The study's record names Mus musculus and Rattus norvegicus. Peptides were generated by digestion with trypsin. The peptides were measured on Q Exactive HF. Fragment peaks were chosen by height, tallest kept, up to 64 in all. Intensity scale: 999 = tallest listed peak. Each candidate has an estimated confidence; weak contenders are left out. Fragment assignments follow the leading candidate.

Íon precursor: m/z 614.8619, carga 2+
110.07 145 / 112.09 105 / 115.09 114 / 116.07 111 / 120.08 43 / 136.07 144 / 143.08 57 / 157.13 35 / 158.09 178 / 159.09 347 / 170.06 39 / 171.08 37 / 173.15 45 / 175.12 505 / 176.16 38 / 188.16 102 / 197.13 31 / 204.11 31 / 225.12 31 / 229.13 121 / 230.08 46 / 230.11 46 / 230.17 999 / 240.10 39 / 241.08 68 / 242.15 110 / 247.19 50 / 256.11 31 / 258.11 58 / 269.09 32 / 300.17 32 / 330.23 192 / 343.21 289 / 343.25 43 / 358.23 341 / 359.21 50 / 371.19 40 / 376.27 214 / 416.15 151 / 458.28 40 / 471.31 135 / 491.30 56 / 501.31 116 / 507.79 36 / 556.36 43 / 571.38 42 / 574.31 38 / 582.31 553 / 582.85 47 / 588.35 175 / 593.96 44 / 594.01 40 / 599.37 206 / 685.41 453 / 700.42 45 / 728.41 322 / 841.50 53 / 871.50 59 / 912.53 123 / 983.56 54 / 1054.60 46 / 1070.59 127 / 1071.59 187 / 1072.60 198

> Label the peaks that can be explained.
175.12 [y1], 501.31 [y5], 871.50 [y8], 358.23 [b1], 471.31 [b2], 599.37 [b3], 728.41 [b4], 841.50 [b5], 912.53 [b6], 983.56 [b7], 1054.60 [b8], 158.09 [y1-NH3], 229.13 [y2-NH3], 300.17 [y3-NH3], 330.23 [a1], 571.38 [a3], 700.42 [a4], 371.19 [int(LQE)], 112.09 [immonium R-NH3], 230.17 [cleaved tag]

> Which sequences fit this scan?
#1 [TMT6plex]-QLQEIAAAR	0.99

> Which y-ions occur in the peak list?
y1, y5 and y8.

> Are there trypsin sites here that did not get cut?
There are none.

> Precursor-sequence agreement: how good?
-3.7 ppm, based on a calculated m/z of 614.8642.